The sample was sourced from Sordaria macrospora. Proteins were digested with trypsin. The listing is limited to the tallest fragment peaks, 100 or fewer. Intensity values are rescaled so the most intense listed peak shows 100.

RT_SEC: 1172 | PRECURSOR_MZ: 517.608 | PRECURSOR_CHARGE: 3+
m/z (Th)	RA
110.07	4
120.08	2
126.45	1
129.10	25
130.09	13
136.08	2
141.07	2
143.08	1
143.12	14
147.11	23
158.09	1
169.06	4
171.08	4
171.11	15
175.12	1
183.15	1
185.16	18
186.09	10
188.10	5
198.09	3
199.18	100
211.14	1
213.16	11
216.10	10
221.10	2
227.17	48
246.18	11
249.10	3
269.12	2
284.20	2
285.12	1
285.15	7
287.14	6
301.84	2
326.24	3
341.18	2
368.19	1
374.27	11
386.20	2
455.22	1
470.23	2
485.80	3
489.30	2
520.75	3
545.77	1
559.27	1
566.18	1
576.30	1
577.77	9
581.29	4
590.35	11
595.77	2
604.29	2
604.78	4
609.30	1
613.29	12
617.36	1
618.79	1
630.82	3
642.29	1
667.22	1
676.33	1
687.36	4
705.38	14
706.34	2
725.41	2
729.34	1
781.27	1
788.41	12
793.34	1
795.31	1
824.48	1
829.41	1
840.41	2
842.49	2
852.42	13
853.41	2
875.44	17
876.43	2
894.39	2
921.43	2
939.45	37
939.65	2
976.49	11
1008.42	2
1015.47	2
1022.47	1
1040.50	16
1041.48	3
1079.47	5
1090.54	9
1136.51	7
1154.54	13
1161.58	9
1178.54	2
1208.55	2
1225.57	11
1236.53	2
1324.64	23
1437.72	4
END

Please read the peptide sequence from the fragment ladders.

The neutral mass of the precursor (m/z 517.608, 3+) is 1549.802 Da.

We read the y series from the C-terminus, starting from water plus a proton (19.018):
y1 147.11: +128.09 = K
y2 246.18: +99.07 = V
y3 374.27: +128.09 = K
y4 489.30: +115.03 = D
y5 590.35: +101.05 = T
y6 705.38: +115.03 = D
y7 852.42: +147.04 = M(+15.99)
y8 939.45: +87.03 = S
y9 1040.50: +101.05 = T
y10 1154.54: +114.04 = N
y11 1225.57: +71.03 = A
y12 1324.64: +99.07 = V
y13 1437.72: +113.08 = L/I
Subtract the last y ion from the whole peptide (MH+): 113.09 = L/I

From a start of one proton (1.007), the b ions read from the N-terminal end:
b2 227.17: +226.16 = a gap consistent with L/I + L/I
b3 326.24: +99.07 = V

The matching peptide is ILVANTSM(+15.99)DTDKVK; 1549.802 Da is its calculated mass. Telling L from I takes more than these masses.

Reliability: secure, 99%
Ions assigned:
m/z 129.10: y1-H2O
m/z 130.09: y1-NH3
m/z 143.12: int. VA-CO
m/z 147.11: y1
m/z 158.09: int. AN-CO
m/z 171.11: int. VA
m/z 185.16: int. LV-CO
m/z 186.09: int. AN
m/z 188.10: int. NT-CO
m/z 198.09: int. NT-H2O
m/z 199.18: a2
m/z 213.16: int. LV
m/z 216.10: int. NT
m/z 227.17: b2
m/z 246.18: y2
m/z 269.12: int. ANT-H2O
m/z 284.20: int. LVA
m/z 285.15: int. VAN
m/z 287.14: int. ANT
m/z 326.24: b3
m/z 374.27: y3
m/z 386.20: int. VANT
m/z 470.23: y8++
m/z 489.30: y4
m/z 520.75: y9++
m/z 545.77: y10-CH4SO++
m/z 577.77: y10++
m/z 581.29: y11-CH4SO++
m/z 590.35: y5
m/z 604.29: y11-H2O++
m/z 604.78: y11-NH3++
m/z 613.29: y11++
m/z 687.36: y6-H2O
m/z 705.38: y6
m/z 788.41: y7-CH4SO
m/z 829.41: b8-NH3
m/z 852.42: y7
m/z 875.44: y8-CH4SO
m/z 921.43: y8-H2O
m/z 939.45: y8
m/z 976.49: y9-CH4SO
m/z 1022.47: y9-H2O
m/z 1040.50: y9
m/z 1090.54: y10-CH4SO
m/z 1136.51: y10-H2O
m/z 1154.54: y10
m/z 1161.58: y11-CH4SO
m/z 1208.55: y11-NH3
m/z 1225.57: y11
m/z 1324.64: y12
m/z 1437.72: y13